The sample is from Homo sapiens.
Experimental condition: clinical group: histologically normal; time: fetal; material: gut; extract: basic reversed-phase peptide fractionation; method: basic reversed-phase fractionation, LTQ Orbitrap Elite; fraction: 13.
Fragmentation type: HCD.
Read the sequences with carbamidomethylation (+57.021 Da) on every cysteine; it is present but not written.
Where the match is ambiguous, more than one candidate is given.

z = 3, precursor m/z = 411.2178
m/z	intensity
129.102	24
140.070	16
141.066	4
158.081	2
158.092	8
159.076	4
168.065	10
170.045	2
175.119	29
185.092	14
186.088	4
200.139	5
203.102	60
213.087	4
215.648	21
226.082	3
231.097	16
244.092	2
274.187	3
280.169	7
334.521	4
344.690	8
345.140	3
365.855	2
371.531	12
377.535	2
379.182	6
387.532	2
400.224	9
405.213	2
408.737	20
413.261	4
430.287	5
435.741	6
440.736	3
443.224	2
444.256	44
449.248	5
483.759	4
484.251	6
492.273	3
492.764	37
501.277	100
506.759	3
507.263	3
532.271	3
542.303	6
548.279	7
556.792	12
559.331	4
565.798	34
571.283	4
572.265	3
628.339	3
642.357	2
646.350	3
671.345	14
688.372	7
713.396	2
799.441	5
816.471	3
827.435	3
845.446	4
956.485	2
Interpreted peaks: y1-NH3 at 158.092; y1 at 175.119; int NA at 186.088; int AK at 200.139; a2 at 203.102; b2-H2O at 213.087; y3++ at 215.648; int EN-H2O at 226.082; b2 at 231.097; int EN at 244.092; y4++ at 280.169; y8+++ at 334.521; y5++ at 344.690; b3 at 345.140; y9+++ at 377.535; y6-NH3++ at 400.224; p-H2O+++ at 405.213; y6++ at 408.737; y3-NH3 at 413.261; y3 at 430.287; y7-NH3++ at 435.741; int ENAK at 443.224; y7++ at 444.256; y8-H2O++ at 492.273; y8-NH3++ at 492.764; y8++ at 501.277; y4-NH3 at 542.303; y9-H2O++ at 556.792; y4 at 559.331; y9++ at 565.798; y5-NH3 at 671.345; y5 at 688.372; y6-NH3 at 799.441; y6 at 816.471
Putative peptide: TENAKEEVRR (99%)
Molecular formula: C49H86N18O19
Calculated mass: 1230.6317 Da
Intensity explained: 75%
Source protein: Elongation factor 1-gamma (EEF1G, P26641)
Position in protein: 128-137
Neutral mass: 1230.632 Da
Residues whose order the peaks leave open: V8-R9